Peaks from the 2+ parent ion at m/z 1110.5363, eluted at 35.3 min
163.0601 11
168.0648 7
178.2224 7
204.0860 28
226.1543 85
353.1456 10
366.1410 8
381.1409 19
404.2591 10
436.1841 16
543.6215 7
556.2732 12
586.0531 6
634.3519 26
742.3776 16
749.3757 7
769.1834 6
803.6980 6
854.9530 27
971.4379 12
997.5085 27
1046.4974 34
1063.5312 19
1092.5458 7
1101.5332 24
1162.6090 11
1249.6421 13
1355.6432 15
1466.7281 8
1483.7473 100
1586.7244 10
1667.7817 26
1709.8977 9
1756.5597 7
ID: (-17.03)-QDGPMPKPHSVSLNDTETRK 99%
Precursor mass error: -2.7 ppm | Share of listed intensity explained: 72% | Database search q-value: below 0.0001 | Protein: Vesicle-associated membrane protein-associated protein A (VAPA, Q9P0L0) | Protein positions: 155-174 | Taxon: Homo sapiens | Observed mass: 2219.058 Da | Order not shown by the fragments: Q1-D2, G3-P4, P6-K7, P8-H9, S12-N14, T16-E17, T18-K20
Fragment matches: y13 = 1483.7473; int. PK = 226.1543; y9-NH3 = 1046.4974; y18^2 = 997.5085; y15^2 = 854.9530; y5 = 634.3519; precursor-H2O^2 = 1101.5332; b4 = 381.1409; y9 = 1063.5312; y13^2 = 742.3776; y11 = 1249.6421; b9 = 971.4379; y10 = 1162.6090; y3 = 404.2591; b15 = 1586.7244; a4 = 353.1456; y13-NH3 = 1466.7281; y6 = 749.3757

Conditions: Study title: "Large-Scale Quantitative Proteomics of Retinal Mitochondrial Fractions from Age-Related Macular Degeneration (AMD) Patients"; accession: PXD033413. Sample origin: Homo sapiens. The sample: material: retinal pigment epithelium, organelle-enriched fraction; clinical group: no AMD (Minnesota Grading System stage 1). Digestion: trypsin. Acquisition instrument: Orbitrap Fusion Lumos.